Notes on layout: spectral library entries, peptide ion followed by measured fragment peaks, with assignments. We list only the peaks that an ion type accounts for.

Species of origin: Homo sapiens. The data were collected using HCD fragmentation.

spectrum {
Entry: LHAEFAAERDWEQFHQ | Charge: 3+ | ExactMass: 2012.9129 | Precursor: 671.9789
110.072 32 = immonium H; 120.081 5 = immonium F; 130.050 6 = y1-NH3+; 147.077 12 = y1+; 209.104 4 = int. HA; 223.156 16 = a2+;
251.150 100 = b2+; 266.125 3 = y2-H2O+; 284.136 19 = y2+; 285.135 6 = int. FH; 304.178 4 = b3-H2O+; 322.188 21 = b3+;
431.203 6 = y3+; 451.230 6 = b4+; 559.264 4 = y4+; 634.285 22 = y15+++; 665.979 4 = prec-H2O+++; 708.815 3 = y11++;
782.352 9 = y12++; 792.370 6 = b13++; 846.876 12 = y13++; 865.897 5 = b14++; 873.387 3 = y14-H2O++; 873.885 6 = y14-NH3++;
874.384 9 = y6+; 882.393 54 = y14++
}
Confidence in the match: 0.99

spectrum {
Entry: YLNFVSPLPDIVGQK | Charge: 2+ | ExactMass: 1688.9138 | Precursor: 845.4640
120.081 9 = immonium F; 136.076 36 = immonium Y; 228.134 9 = int. LN; 234.124 12 = int. NF-CO; 249.159 19 = a2+; 262.119 17 = int. NF;
277.154 19 = b2+; 332.194 8 = y3+; 361.189 20 = int. NFV; 391.197 38 = b3+; 431.261 7 = y4+; 510.272 16 = a4+;
538.266 22 = b4+; 609.338 11 = a5+; 637.338 8 = b5+; 756.430 27 = y7+; 966.563 64 = y9+; 1053.597 100 = y10+;
1152.663 31 = y11+
}
Confidence in the match: 0.99

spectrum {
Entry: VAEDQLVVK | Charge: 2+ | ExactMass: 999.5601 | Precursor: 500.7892
129.103 26 = y1-H2O+; 130.087 9 = y1-NH3+; 143.118 78 = a2+; 147.113 33 = y1+; 171.113 66 = b2+; 201.087 10 = int. AE;
244.094 8 = int. DQ; 246.182 27 = y2+; 345.250 10 = y3+; 357.177 9 = int. DQL; 486.222 10 = int. EDQL; 586.394 18 = y5+;
656.332 8 = b6+; 701.422 35 = y6+; 830.464 100 = y7+; 901.502 78 = y8+
}
Confidence in the match: 0.99

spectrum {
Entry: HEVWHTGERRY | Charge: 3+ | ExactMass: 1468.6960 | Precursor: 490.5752
102.056 4 = immonium E; 110.072 100 = immonium H; 136.076 5 = immonium Y; 239.114 15 = a2+; 247.646 7 = y3++; 249.099 9 = b2-H2O+;
267.109 27 = b2+; 348.168 7 = b3-H2O+; 366.178 3 = b3+; 451.217 5 = y7-NH3++; 459.732 6 = y7++; 484.568 9 = prec-H2O+++;
484.898 9 = prec-NH3+++; 485.233 9 = prec-NH3+++ isotope; 494.285 5 = y3+; 552.771 19 = y8++; 593.795 4 = y9-NH3++; 602.306 62 = y9++;
657.823 10 = y10-H2O++; 658.318 10 = y10-NH3++; 663.324 5 = y5-NH3+; 666.827 67 = y10++; 764.369 5 = y6-NH3+
}
Confidence in the match: 0.99